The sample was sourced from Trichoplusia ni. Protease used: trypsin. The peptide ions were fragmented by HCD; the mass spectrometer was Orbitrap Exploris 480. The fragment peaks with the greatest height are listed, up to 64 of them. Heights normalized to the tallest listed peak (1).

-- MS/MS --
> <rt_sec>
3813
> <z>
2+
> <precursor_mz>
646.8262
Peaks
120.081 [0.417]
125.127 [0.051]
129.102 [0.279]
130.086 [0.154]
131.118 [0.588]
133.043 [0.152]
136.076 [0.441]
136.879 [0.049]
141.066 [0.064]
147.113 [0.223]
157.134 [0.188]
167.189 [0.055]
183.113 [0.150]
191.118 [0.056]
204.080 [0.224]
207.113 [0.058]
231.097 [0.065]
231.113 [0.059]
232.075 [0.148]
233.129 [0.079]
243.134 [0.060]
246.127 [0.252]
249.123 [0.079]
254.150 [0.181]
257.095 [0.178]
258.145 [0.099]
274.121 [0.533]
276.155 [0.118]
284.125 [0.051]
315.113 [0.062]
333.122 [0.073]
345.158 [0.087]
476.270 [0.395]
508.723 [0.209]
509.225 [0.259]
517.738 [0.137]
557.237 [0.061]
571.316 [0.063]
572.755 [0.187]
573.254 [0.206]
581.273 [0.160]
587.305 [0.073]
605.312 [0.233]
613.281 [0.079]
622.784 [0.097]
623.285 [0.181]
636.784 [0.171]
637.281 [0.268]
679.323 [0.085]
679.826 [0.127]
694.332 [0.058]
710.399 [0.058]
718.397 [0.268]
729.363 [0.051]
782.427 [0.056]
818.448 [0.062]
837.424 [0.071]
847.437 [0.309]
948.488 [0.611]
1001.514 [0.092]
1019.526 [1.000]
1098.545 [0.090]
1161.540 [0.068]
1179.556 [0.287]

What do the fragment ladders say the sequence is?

The precursor m/z of 646.8262 at charge 2+ translates to a neutral mass of 1291.638 Da.

For the y series, read from the C-terminus and start from water plus a proton (19.018):
y1 147.113: +128.095 = K
y2 276.155: +129.042 = E
y4 476.270: +200.115 = a gap that could be L/I + S, or T + V
y5 605.312: +129.042 = E
y6 718.397: +113.085 = L/I
y7 847.437: +129.040 = E
y8 948.488: +101.051 = T
y9 1019.526: +71.038 = A
y10 1179.556: +160.030 = C(+57.02)
Taking the last y ion from MH+ leaves 113.09 = L/I

b fragments, read from the N-terminus, starting with one proton (1.007):
b2 274.121: +273.114 = a gap that could be C(+57.02) + L/I, or S + W
b3 345.158: +71.037 = A

Putting the steps together: LC[Carbamidomethyl]ATELE[gap 200.115]EK. This is not a full sequence. Read L as L or I.

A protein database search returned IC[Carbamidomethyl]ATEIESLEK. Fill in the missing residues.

SL weighs 200.116, for the gap of 200.115.
Peptide mass: 1291.633 Da (calculated).

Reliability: 0.99
Ions assigned:
y1-H2O 129.102
y1-NH3 130.086
imm C(cam) 133.043
y1 147.113
internal C[Carbamidomethyl]A-CO 204.080
internal TE 231.097
internal C[Carbamidomethyl]A 232.075
internal EI 243.134
a2 246.127
y2-H2O 258.145
b2 274.121
y2 276.155
internal C[Carbamidomethyl]AT-H2O 315.113
internal C[Carbamidomethyl]AT 333.122
b3 345.158
y4 476.270
b5-H2O 557.237
y10-H2O++ 581.273
y5-H2O 587.305
y5 605.312
y6 718.397
y7 847.437
y8 948.488
y9-H2O 1001.514
y9 1019.526
y10-H2O 1161.540
y10 1179.556